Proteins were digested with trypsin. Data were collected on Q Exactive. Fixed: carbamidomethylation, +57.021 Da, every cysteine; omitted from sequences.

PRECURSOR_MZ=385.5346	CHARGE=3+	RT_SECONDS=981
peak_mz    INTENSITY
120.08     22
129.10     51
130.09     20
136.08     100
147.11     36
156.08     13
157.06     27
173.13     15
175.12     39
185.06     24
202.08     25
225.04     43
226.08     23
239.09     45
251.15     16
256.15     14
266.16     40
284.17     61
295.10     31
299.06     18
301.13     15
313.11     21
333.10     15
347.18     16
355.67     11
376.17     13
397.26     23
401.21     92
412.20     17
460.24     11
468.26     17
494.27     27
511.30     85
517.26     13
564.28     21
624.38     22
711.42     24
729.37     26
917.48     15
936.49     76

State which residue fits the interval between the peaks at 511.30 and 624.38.
The spacing comes out at 113.08. That corresponds to leucine or isoleucine (L/I), residue mass 113.08.

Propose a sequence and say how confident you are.
SNQNSLNIHK (very high)

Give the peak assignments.
y1-H2O at 129.10, y1-NH3 at 130.09, y1 at 147.11, b2-NH3 at 185.06, b2 at 202.08, y4++ at 256.15, y2-H2O at 266.16, y2 at 284.17, b3-NH3 at 313.11, y3 at 397.26, y8-H2O++ at 468.26, y4-NH3 at 494.27, y4 at 511.30, y5 at 624.38, y6 at 711.42, y8-NH3 at 936.49

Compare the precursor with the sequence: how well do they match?
Against the calculated m/z of 385.5353, the error is -1.7 ppm.

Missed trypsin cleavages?
Count: 0.

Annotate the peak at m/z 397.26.
You are looking at y3 at m/z 397.26, which corresponds to the last 3 residues (IHK), charge 1+.